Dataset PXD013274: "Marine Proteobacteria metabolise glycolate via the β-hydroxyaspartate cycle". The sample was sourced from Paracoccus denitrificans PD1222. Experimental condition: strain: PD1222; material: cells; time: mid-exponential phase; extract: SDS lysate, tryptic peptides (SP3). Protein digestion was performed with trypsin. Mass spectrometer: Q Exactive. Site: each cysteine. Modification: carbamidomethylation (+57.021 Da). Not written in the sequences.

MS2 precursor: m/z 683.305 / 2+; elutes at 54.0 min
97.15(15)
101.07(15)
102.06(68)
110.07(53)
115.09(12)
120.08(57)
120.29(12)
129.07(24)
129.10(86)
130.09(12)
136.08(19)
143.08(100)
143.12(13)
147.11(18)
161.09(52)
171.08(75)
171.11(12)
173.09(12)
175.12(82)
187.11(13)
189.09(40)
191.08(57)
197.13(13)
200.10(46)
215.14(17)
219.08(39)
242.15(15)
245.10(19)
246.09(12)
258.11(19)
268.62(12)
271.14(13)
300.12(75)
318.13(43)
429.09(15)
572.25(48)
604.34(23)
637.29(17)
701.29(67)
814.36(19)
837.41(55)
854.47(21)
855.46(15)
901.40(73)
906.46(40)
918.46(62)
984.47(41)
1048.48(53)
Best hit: TSEFSIESM[+15.9949]YR, confident
PTMs: oxidation on M9
Theoretical neutral mass: 1364.5918 Da
Explained intensity: 46%
Backbone bonds with an ion: 5 of 10
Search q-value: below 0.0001
Organism: Paracoccus denitrificans
Neutral mass: 1364.595 Da
Peak annotations: y(1) 175.12, y(4) 572.25, y(5) 701.29, y(8) 1048.48, b(2) 189.09, b(3) 318.13, y(5)-CH4SO 637.29, y(7)-CH4SO 837.41, y(8)-CH4SO 984.47, b(2)-H2O 171.08, b(3)-H2O 300.12, a(2) 161.09, E immonium 102.06, F immonium 120.08, Y immonium 136.08